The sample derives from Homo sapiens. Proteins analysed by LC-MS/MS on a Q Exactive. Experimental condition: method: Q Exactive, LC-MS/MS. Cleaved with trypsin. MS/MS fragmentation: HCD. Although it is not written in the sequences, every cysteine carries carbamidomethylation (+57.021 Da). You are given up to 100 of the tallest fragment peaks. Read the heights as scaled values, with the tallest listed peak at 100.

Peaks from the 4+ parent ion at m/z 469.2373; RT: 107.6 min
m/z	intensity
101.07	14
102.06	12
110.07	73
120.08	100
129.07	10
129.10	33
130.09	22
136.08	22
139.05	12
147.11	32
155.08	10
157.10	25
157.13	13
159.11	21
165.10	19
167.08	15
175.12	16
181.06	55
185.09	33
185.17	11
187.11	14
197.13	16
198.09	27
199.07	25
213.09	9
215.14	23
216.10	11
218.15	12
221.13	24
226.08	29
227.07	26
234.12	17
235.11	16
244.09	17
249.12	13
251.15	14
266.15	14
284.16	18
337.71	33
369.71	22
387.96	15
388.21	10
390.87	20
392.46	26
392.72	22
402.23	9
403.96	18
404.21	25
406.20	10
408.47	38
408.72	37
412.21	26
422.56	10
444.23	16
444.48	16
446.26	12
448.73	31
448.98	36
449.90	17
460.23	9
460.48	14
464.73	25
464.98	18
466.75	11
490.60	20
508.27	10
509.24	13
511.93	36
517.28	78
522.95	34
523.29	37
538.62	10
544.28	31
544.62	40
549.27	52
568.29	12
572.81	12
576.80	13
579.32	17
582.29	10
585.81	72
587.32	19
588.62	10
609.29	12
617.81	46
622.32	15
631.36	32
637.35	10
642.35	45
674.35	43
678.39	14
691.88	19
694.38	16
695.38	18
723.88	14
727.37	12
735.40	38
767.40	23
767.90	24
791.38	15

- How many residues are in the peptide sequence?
  It contains 15 residues.

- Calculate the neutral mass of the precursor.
  1872.920 Da, calculated as (m/z − 1.00728) × 4.

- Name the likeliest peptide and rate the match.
  1. QDPSVLHTEEM[Oxidation]RFLR	almost certain, 99%

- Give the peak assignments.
  - Imm-F, 120.08
- y8-64^2, 517.28
- Imm-H, 110.07
- y9-64^2, 585.81
- y8^2, 549.27
- y9^2, 617.81
- y10-64^2, 642.35
- y10^2, 674.35
- y13^3+i, 544.62
- y12-64^2, 735.40
- y13^4, 408.47
- y13^4+i, 408.72
- y12^3, 511.93
- y5-64^2, 337.71
- y13^3, 544.28
- b2-18, 226.08
- y9^3, 412.21
- b2-17, 227.07
- p-18^4, 464.73
- y12^2+i, 767.90
- y12^2, 767.40
- y5^2, 369.71
- y11-64^2, 691.88
- p-17^4, 464.98
- internal-PSV, 284.16
- b2, 244.09
- y10^3, 449.90
- y1, 175.12
- b6-18, 622.32
- internal-PSV-18, 266.15
- y11^2, 723.88
- a1, 101.07
- b5-18, 509.24
- Imm-E, 102.06
- y9-17^2, 609.29
- a2, 216.10